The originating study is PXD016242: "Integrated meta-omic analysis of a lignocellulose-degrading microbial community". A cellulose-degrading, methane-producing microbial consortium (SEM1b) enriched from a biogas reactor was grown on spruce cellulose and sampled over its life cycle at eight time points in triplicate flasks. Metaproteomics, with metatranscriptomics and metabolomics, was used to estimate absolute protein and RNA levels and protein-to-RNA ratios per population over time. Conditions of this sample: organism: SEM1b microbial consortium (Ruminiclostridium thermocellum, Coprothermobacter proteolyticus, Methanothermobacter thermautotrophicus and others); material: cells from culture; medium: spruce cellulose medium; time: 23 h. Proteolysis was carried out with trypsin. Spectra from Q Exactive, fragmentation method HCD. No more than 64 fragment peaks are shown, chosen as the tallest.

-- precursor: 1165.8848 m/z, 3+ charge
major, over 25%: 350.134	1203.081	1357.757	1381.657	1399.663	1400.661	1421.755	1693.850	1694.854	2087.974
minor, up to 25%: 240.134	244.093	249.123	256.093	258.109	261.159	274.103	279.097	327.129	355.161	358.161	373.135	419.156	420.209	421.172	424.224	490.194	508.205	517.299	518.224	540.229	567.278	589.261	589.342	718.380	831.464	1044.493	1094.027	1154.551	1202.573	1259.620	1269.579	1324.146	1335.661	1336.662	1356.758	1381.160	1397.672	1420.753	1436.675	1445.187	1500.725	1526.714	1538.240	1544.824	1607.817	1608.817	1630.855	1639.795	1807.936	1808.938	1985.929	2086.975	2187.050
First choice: AYDASVQDELAFVTSC[+57.0215]VLEKDYC[+57.0215]NSLQ[+0.9840]QLK
Match confidence: low, 50%
Other contenders: AYDASVQDELAFVTSC[+57.0215]VLEKDYC[+57.0215]NSLQQ[+0.9840]LK [low, 45%]
The doubt is over which residue is modified.
Neutral mass: 3494.633 Da
Ions assigned, assuming the first:
517.299 y4
831.464 y7
1154.551 y9
1269.579 y10
1397.672 y11
1526.714 y12
1639.795 y13
1985.929 y16
2086.975 y17
1202.573 y20^2+
1381.160 y23^2+
1445.187 y24^2+
1538.240 y26^2+
350.134 b3
421.172 b4
508.205 b5
1436.675 y24-17^2+
490.194 b5-18
589.261 b6-18
256.093 int(DAS-18)
274.103 int(DAS)
358.161 int(DEL)
373.135 int(QDE)
1203.081 y20^2+ isotope
1381.657 y23^2+ isotope
2087.974 y17 isotope